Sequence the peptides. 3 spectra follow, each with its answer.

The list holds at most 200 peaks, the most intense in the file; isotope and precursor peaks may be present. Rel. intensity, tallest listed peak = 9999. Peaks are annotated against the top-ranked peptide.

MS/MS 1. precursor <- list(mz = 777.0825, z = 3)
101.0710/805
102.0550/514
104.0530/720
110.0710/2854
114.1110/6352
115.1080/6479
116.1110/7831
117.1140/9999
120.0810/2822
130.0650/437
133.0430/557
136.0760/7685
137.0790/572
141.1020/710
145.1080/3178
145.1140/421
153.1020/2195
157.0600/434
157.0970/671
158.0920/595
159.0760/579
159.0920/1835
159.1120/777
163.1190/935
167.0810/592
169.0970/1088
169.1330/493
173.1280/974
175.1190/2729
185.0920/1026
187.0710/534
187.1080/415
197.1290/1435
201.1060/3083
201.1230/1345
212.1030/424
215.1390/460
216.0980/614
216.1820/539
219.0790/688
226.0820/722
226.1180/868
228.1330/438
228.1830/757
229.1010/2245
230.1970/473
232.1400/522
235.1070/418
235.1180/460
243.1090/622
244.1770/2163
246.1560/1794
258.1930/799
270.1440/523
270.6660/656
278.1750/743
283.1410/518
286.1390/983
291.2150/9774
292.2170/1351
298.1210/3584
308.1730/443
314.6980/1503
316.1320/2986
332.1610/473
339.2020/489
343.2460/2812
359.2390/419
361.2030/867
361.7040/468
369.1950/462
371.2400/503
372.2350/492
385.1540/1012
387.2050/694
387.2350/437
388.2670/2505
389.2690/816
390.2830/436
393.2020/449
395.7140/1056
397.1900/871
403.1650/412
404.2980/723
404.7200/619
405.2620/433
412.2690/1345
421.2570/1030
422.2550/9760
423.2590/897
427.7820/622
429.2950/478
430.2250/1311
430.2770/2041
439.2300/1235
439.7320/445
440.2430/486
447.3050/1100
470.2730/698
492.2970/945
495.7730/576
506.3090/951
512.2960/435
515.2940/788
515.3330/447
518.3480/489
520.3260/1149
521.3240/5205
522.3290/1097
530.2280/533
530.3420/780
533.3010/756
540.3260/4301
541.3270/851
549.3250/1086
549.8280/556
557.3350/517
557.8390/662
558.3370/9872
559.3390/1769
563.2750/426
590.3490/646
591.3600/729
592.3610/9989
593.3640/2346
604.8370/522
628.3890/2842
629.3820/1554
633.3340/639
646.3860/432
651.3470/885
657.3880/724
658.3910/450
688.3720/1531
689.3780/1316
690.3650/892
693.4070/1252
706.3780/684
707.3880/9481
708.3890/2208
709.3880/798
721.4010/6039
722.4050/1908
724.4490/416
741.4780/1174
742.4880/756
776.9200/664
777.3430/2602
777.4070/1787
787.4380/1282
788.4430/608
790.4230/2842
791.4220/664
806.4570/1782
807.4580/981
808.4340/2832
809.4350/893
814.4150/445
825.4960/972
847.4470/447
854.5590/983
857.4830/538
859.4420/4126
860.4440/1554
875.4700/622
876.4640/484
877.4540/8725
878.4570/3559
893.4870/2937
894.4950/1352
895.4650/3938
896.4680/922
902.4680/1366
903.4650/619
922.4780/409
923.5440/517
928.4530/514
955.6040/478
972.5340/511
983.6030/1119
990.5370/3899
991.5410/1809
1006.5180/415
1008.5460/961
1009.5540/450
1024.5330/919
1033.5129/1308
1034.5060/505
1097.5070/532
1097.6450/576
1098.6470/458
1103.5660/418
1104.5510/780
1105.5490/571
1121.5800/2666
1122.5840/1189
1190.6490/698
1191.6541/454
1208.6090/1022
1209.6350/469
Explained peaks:
y1 +R: 175.1190
y2 +A: 246.1560
y3 +L: 359.2390
y6 +SNQ: 688.3720
y7 +V: 787.4380
y8 +D: 902.4680
y9 +M: 1033.5129
y10 +A: 1104.5510
b1 +(itraq4)-I: 258.1930
b4 +RVD: 628.3890
b4++: 314.6980
b5 +I: 741.4780
b5++: 371.2400
b6 +L: 854.5590
b6++: 427.7820
b7 +E: 983.6030
b8 +N: 1097.6450
b8++: 549.3250
y1-NH3: 158.0920
y4-NH3: 470.2730
b5-NH3: 724.4490
b9-NH3++: 604.8370
a1: 230.1970
a7: 955.6040
imm. Q: 101.0710
imm. E: 102.0550
imm. M: 104.0530
whole tag: 145.1080
reporter ion: 114.1110
reporter ion: 115.1080
reporter ion: 116.1110
reporter ion: 117.1140
b8++ 13C: 549.8280
y6 13C: 689.3780
b5 13C: 742.4880
y7 13C: 788.4430
y8 13C: 903.4650
b8 13C: 1098.6470
y10 13C: 1105.5490
Ranked matches:
* (itraq4)-IRVDILENQAMDVSNQLAR - 90%
Mods: an iTRAQ 4-plex tag on the N-terminus
Monoisotopic mass: 2328.2342 Da
Explained intensity: 21%
Cleavages seen: 14 of 18
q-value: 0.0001
From protein: Glutathione S-transferase Mu 4 (Gstm4, Q8R5I6)
Measured neutral mass: 2328.226 Da
Order not fixed by the main ion series: R2-D4, S14-Q16
Probable co-eluting peptide: (itraq4)-VVSQYSSLLSPMSVNAVMK(itraq4), charge 3, m/z 776.76; its peaks: y1 291.2150, b2 343.2460, y2 422.2550, b3 430.2770, y3 521.3240, b4 558.3370, y4 592.3610, b5 721.4010, b6 808.4340, b7 895.4650, b8 1008.5460

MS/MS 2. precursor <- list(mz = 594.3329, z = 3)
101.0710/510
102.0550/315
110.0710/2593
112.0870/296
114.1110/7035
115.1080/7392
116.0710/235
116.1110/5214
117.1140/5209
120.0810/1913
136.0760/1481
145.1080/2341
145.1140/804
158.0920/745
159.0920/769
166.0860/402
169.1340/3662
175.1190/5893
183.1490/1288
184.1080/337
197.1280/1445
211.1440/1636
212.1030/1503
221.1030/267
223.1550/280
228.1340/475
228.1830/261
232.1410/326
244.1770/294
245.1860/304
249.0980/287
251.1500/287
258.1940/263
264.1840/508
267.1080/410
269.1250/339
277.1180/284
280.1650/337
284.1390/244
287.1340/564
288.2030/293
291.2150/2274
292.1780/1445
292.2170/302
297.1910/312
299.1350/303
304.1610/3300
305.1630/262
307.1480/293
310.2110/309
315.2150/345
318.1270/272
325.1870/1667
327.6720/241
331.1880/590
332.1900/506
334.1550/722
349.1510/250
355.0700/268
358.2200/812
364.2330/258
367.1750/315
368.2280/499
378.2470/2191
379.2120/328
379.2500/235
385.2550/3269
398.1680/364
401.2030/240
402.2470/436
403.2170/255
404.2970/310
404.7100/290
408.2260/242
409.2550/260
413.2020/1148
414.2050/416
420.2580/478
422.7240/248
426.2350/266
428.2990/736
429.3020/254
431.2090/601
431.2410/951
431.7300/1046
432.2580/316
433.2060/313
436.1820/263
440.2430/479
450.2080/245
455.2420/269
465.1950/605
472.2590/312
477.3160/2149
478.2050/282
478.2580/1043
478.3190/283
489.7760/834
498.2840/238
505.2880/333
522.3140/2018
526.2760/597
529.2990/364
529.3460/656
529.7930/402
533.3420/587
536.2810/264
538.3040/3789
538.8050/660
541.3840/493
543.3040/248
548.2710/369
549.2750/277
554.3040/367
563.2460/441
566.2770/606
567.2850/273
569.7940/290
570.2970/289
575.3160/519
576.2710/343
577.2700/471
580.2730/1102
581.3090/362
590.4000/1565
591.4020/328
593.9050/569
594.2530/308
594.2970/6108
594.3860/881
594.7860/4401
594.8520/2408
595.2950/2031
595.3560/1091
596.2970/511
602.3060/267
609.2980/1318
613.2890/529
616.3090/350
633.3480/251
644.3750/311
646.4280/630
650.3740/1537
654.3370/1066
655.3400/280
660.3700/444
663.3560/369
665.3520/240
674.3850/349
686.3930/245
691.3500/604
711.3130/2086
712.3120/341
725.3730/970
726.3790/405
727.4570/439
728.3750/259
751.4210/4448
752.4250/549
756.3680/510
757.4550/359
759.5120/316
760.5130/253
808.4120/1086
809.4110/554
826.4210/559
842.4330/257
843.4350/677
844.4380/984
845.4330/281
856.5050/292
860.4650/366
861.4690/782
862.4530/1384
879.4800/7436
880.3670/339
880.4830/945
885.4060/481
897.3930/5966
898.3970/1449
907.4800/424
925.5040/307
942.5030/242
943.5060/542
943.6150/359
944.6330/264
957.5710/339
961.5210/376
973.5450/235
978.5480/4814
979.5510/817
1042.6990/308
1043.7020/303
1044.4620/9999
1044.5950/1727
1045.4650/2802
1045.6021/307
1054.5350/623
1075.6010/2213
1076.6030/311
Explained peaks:
y1 +K(itraq4): 291.2150
y2 +S: 378.2470
y3 +V: 477.3160
y4 +L: 590.4000
y5 +H: 727.4570
y5++: 364.2330
y6 +E: 856.5050
b1 +(itraq4)-S: 232.1410
b2 +F: 379.2120
b3 +F: 526.2760
b4 +Q: 654.3370
b5 +A: 725.3730
b6 +T: 826.4210
b8 +VE: 1054.5350
b6-H2O: 808.4120
b7-H2O: 907.4800
a3: 498.2840
imm. Q: 101.0710
imm. E: 102.0550
imm. H: 110.0710
imm. F: 120.0810
whole tag: 145.1080
reporter ion: 114.1110
reporter ion: 115.1080
reporter ion: 116.1110
reporter ion: 117.1140
y1 13C: 292.2170
y2 13C: 379.2500
y3 13C: 478.3190
y4 13C: 591.4020
b4 13C: 655.3400
b5 13C: 726.3790
b6-H2O 13C: 809.4110
Ranked matches:
* (itraq4)-SFFQATVEHLVSK(itraq4) - 90%
Mods: an iTRAQ 4-plex tag on the N-terminus and an iTRAQ 4-plex tag on K13
Monoisotopic mass: 1779.9763 Da
Explained intensity: 25%
Cleavages seen: 12 of 12
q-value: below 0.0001
From protein: Epiplakin (Eppk1, Q8R0W0)
Measured neutral mass: 1779.977 Da
Order not fixed by the main ion series: none

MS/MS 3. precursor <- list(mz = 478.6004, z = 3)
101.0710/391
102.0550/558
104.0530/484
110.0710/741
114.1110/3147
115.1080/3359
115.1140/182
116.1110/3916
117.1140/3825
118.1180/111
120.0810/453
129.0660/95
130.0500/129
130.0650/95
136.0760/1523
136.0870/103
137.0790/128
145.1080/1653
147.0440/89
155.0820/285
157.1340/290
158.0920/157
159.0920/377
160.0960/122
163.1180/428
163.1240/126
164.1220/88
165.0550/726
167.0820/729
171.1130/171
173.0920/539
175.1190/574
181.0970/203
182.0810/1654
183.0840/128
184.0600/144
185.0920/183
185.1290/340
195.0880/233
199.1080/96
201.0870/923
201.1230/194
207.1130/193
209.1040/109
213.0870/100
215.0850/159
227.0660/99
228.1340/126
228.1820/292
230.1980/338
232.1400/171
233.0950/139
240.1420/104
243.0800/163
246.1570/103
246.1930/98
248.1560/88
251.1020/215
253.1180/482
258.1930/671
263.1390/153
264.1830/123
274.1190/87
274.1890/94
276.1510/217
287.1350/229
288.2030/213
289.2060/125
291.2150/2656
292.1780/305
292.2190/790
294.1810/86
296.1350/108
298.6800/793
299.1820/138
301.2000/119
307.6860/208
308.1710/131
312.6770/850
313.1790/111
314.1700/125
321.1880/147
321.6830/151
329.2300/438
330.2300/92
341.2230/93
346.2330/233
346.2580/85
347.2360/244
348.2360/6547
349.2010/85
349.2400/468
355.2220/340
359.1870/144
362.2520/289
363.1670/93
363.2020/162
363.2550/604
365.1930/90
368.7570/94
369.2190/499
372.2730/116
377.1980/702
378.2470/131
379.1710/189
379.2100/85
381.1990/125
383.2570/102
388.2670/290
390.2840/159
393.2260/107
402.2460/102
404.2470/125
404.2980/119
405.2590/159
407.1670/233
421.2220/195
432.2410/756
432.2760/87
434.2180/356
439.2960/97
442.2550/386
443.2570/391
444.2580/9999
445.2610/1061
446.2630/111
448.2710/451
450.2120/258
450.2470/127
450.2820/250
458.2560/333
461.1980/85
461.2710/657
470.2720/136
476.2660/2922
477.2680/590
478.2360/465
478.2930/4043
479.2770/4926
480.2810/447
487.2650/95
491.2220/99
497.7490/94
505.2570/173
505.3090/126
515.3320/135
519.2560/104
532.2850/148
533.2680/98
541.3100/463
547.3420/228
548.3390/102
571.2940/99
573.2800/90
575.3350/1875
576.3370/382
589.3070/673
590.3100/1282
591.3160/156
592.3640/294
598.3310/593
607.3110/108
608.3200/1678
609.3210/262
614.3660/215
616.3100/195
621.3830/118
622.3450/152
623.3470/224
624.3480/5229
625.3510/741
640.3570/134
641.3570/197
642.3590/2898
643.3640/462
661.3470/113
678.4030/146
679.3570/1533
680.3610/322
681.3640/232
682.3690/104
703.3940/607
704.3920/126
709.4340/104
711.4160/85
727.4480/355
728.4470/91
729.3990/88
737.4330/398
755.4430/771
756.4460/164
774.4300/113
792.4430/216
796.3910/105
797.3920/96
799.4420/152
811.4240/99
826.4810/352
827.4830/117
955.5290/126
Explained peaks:
y1 +K(itraq4): 291.2150
y2 +G: 348.2360
y3++ +M: 240.1420
y4 +E: 608.3200
y5 +A: 679.3570
y6 +L: 792.4430
b1 +(itraq4)-I: 258.1930
b2 +A: 329.2300
b3 +D: 444.2580
b4 +P: 541.3100
b5 +T: 642.3590
b6 +L: 755.4430
b7 +A: 826.4810
b8 +E: 955.5290
y1-NH3: 274.1890
y4-H2O: 590.3100
y5-H2O: 661.3470
y6-H2O: 774.4300
y8-NH3++: 487.2650
b5-H2O: 624.3480
b6-H2O: 737.4330
a1: 230.1980
a5: 614.3660
a6: 727.4480
int LA-CO: 157.1340
int PT-CO: 171.1130
int AE-CO: 173.0920
int PT-H2O: 181.0970
int DP-CO: 185.0920
int LA: 185.1290
int PT: 199.1080
int AE: 201.0870
int DP: 213.0870
int LAE: 314.1700
imm. E: 102.0550
imm. M: 104.0530
whole tag: 145.1080
reporter ion: 114.1110
reporter ion: 115.1080
reporter ion: 115.1140
reporter ion: 116.1110
reporter ion: 117.1140
reporter ion 13C: 118.1180
y1 13C: 292.2190
b2 13C: 330.2300
y2 13C: 349.2400
b3 13C: 445.2610
b3 13C2: 446.2630
y4-H2O 13C: 591.3160
y4 13C: 609.3210
b5-H2O 13C: 625.3510
b5 13C: 643.3640
y5 13C: 680.3610
y5 13C2: 681.3640
y5 13C3: 682.3690
a6 13C: 728.4470
b6 13C: 756.4460
b7 13C: 827.4830
Ranked matches:
* (itraq4)-IADPTLAEMGK(itraq4) - 99%
Mods: an iTRAQ 4-plex tag on the N-terminus and an iTRAQ 4-plex tag on K11
Monoisotopic mass: 1432.7839 Da
Explained intensity: 56%
Cleavages seen: 10 of 10
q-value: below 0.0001
From protein: Pyridoxal-dependent decarboxylase domain-containing protein 1 (Pdxdc1, Q99K01)
Measured neutral mass: 1432.779 Da
Order not fixed by the main ion series: none

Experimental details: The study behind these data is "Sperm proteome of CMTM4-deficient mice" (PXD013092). Origin (species): Mus musculus. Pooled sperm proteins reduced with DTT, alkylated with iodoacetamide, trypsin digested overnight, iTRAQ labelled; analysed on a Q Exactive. Recorded for this sample: material: sperm; itraq mix: Cmtm4 knockout and wild type. Protease used: trypsin. Measured on Q Exactive.